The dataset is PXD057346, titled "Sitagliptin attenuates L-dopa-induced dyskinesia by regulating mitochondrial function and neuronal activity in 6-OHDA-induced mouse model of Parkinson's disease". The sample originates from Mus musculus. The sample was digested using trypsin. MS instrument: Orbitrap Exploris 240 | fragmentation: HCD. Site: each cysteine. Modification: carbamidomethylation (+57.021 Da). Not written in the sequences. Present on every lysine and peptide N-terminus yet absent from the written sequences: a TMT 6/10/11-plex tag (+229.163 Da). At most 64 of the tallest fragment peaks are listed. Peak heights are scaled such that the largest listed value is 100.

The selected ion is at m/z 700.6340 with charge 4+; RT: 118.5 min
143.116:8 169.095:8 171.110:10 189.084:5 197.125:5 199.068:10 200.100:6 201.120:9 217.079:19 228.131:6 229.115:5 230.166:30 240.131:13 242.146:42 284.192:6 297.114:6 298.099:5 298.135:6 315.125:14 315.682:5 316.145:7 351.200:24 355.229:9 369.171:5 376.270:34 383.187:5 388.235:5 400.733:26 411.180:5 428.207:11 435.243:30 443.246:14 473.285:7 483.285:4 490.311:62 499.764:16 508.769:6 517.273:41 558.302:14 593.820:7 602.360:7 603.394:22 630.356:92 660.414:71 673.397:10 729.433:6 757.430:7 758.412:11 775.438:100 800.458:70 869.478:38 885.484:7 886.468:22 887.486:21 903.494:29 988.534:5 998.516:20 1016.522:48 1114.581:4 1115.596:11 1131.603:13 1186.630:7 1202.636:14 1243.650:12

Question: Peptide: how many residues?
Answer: A total of 23 residues.

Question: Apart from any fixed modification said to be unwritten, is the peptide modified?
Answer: Yes. Reportable: deamidation on N19.

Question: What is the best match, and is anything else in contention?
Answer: ASELAVSEVAGLLQADLQN[+0.9840]GLNK
Confidence in the match: secure, 99%

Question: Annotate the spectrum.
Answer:
- y1, 376.270
- y2, 490.311
- y3, 603.394
- y4, 660.414
- y5, 775.438
- y6, 903.494
- y8, 1131.603
- y9, 1202.636
- b2, 388.235
- b3, 517.273
- b4, 630.356
- b6, 800.458
- b7, 887.486
- b8, 1016.522
- b9, 1115.596
- b10, 1186.630
- b11, 1243.650
- y2-17, 473.285
- y5-17, 758.412
- y6-17, 886.468
- y8-17, 1114.581
- b7-18, 869.478
- b8-18, 998.516
- a4, 602.360
- a8, 988.534
- internal AV-28, 143.116
- internal AV, 171.110
- internal SE-28, 189.084
- internal SE-18, 199.068
- internal QA, 200.100
- internal EV-28, 201.120
- internal SE, 217.079
- internal LN, 228.131
- internal EV, 229.115
- internal LQ, 242.146
- internal LAV, 284.192
- internal VSE-18, 298.135
- internal QAD, 315.125
- internal VSE, 316.145
- internal LLQ, 355.229
- internal LQAD, 428.207
- cleaved tag, 230.166